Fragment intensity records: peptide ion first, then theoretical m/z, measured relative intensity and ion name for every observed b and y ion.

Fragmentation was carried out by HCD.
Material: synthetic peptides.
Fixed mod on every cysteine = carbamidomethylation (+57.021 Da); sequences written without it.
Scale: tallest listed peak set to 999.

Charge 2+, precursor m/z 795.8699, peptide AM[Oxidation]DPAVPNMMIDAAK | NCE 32
147.113 : 101 = y1 | 218.150 : 56 = y2 | 219.080 : 205 = b2 | 289.187 : 29 = y3 | 334.107 : 235 = b3 | 404.214 : 72 = y4 | 431.159 : 25 = b4 | 495.741 : 40 = y9²⁺
502.197 : 201 = b5 | 517.298 : 78 = y5 | 545.275 : 1 = y10²⁺ | 601.265 : 285 = b6 | 629.320 : 7 = y12²⁺ | 648.339 : 84 = y6 | 698.318 : 8 = b7 | 779.379 : 42 = y7
893.422 : 12 = y8 | 990.475 : 999 = y9 | 1089.543 : 65 = y10 | 1160.580 : 34 = y11 | 1257.633 : 175 = y12 | 1372.660 : 39 = y13

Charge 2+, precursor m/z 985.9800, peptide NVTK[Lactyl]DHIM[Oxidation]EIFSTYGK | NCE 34
147.113 : 749 = y1 | 204.134 : 936 = y2 | 214.119 : 474 = b2 | 315.166 : 441 = b3 | 367.198 : 999 = y3 | 468.245 : 293 = y4 | 555.277 : 340 = y5 | 702.346 : 260 = y6
767.368 : 486 = b6 | 880.452 : 462 = b7 | 1027.488 : 651 = b8

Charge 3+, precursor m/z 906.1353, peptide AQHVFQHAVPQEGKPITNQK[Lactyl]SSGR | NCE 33
337.162 : 276 = b3 | 436.230 : 170 = b4 | 460.230 : 105 = b8²⁺ | 583.299 : 133 = b5 | 848.416 : 122 = b7 | 848.422 : 122 = y7 | 849.942 : 335 = y15²⁺ | 919.453 : 121 = b8
949.470 : 127 = y8 | 1003.524 : 104 = y18²⁺ | 1018.522 : 441 = b9 | 1062.554 : 95 = y9 | 1159.607 : 999 = y10 | 1344.723 : 123 = y12 | 1698.877 : 114 = y15

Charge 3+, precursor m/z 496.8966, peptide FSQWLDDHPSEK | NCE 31
147.113 : 578 = y1 | 230.624 : 80 = y4²⁺ | 235.108 : 644 = b2 | 356.667 : 231 = y6²⁺ | 414.180 : 432 = y7²⁺ | 460.240 : 911 = y4 | 470.722 : 486 = y8²⁺ | 549.246 : 65 = b4
563.751 : 349 = b9²⁺ | 563.762 : 349 = y9²⁺ | 597.299 : 214 = y5 | 627.791 : 51 = y10²⁺ | 671.307 : 226 = y11²⁺ | 712.326 : 251 = y6 | 827.353 : 999 = y7 | 940.437 : 489 = y8
1126.495 : 336 = b9 | 1126.516 : 336 = y9 | 1254.575 : 10 = y10

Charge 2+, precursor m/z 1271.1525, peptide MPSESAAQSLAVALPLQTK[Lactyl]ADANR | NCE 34
175.119 : 313 = y1 | 360.199 : 460 = y3 | 746.379 : 121 = y6 | 1185.622 : 999 = y10 | 1298.706 : 353 = y11 | 1369.743 : 628 = y12 | 1468.812 : 255 = y13 | 1539.849 : 310 = y14
1739.965 : 139 = y16

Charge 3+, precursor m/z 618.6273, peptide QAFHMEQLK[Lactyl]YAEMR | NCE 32
175.119 : 183 = y1 | 200.103 : 23 = b2 | 253.623 : 6 = y4²⁺ | 306.159 : 327 = y2 | 335.155 : 44 = y5²⁺ | 347.171 : 11 = b3 | 372.660 : 37 = b6²⁺ | 435.202 : 209 = y3
436.690 : 24 = b7²⁺ | 484.230 : 57 = b4 | 491.755 : 18 = y7²⁺ | 493.232 : 1 = b8²⁺ | 506.239 : 539 = y4 | 615.271 : 33 = b5 | 620.306 : 5 = y9²⁺ | 669.302 : 999 = y5
674.821 : 4 = b10²⁺ | 744.313 : 122 = b6 | 754.355 : 20 = y11²⁺ | 774.861 : 4 = b12²⁺ | 827.889 : 7 = y12²⁺ | 863.408 : 10 = y13²⁺ | 869.419 : 368 = y6 | 872.372 : 136 = b7
982.503 : 81 = y7 | 985.456 : 271 = b8 | 1110.561 : 30 = y8 | 1185.572 : 16 = b9 | 1239.604 : 14 = y9 | 1370.644 : 19 = y10

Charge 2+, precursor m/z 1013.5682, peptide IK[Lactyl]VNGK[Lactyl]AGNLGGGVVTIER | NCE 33
175.119 : 211 = y1 | 304.162 : 161 = y2 | 314.207 : 999 = b2 | 413.276 : 227 = b3 | 417.246 : 99 = y3 | 444.251 : 26 = y9²⁺ | 518.293 : 295 = y4 | 617.362 : 175 = y5
716.430 : 24 = y6 | 773.452 : 96 = y7 | 830.473 : 182 = y8 | 887.495 : 667 = y9 | 1000.579 : 245 = y10 | 1114.621 : 175 = y11 | 1171.643 : 678 = y12 | 1242.680 : 686 = y13
1442.796 : 153 = y14 | 1499.818 : 375 = y15

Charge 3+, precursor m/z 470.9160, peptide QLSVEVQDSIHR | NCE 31
156.593 : 76 = y2²⁺ | 175.119 : 732 = y1 | 213.135 : 70 = y3²⁺ | 242.150 : 126 = b2 | 256.651 : 57 = y4²⁺ | 312.178 : 796 = y2 | 314.164 : 140 = y5²⁺ | 329.182 : 63 = b3
378.193 : 236 = y6²⁺ | 425.262 : 350 = y3 | 427.728 : 204 = y7²⁺ | 492.249 : 549 = y8²⁺ | 541.783 : 93 = y9²⁺ | 557.293 : 125 = b5 | 585.299 : 382 = y10²⁺ | 627.321 : 999 = y5
641.841 : 69 = y11²⁺ | 755.379 : 716 = y6 | 784.420 : 14 = b7 | 854.448 : 366 = y7 | 983.490 : 186 = y8 | 986.479 : 8 = b9

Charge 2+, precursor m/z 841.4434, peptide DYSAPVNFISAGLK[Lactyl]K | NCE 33
147.113 : 999 = y1 | 279.098 : 415 = b2 | 347.229 : 240 = y2 | 366.130 : 236 = b3 | 460.313 : 36 = y3 | 517.334 : 199 = y4 | 588.372 : 144 = y5 | 623.364 : 41 = y11²⁺
675.404 : 434 = y6 | 788.488 : 207 = y7 | 935.556 : 127 = y8 | 1049.599 : 223 = y9 | 1245.720 : 277 = y11